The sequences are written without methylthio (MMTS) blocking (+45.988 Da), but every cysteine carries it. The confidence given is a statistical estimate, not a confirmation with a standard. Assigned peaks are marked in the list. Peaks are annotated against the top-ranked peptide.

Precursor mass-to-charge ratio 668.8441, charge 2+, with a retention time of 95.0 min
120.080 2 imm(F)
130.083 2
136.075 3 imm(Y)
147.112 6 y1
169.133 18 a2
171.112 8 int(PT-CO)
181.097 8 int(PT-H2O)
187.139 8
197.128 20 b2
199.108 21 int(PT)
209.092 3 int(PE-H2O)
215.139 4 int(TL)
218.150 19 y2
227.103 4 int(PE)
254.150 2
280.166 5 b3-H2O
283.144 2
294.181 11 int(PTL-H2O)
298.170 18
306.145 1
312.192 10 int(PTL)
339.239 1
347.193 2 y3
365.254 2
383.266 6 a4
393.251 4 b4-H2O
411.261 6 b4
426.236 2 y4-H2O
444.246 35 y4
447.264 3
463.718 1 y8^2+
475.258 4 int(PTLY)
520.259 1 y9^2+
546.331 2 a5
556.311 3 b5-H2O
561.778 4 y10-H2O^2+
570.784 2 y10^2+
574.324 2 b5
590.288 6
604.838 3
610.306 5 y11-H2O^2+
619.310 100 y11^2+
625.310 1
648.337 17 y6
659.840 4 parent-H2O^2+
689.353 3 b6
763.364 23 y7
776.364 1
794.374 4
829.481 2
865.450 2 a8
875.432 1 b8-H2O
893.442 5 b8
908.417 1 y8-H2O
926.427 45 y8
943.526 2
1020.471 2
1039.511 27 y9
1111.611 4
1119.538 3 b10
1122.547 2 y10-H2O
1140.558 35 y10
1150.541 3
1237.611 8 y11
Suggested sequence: VPTLYDGFPEAK
Estimated confidence: very high
Elemental formula: C63H93N13O19; Monoisotopic mass: 1335.6711 Da; Explained intensity: 88%; Bonds covered: 10 of 11; Neutral mass: 1335.674 Da; Stretches of unproven order: G7-F8

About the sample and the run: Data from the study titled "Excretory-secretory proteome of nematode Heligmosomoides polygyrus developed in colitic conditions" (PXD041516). The sample derives from Heligmosomoides polygyrus bakeri. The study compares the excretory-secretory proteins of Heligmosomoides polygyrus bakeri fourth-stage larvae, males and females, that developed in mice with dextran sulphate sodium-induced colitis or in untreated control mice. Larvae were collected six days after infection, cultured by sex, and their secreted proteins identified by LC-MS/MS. The sample: material: excretory-secretory products; time: L4 stage (6 days post infection). The enzyme used for digestion was trypsin. Mass spectrometer used: LTQ Orbitrap Elite.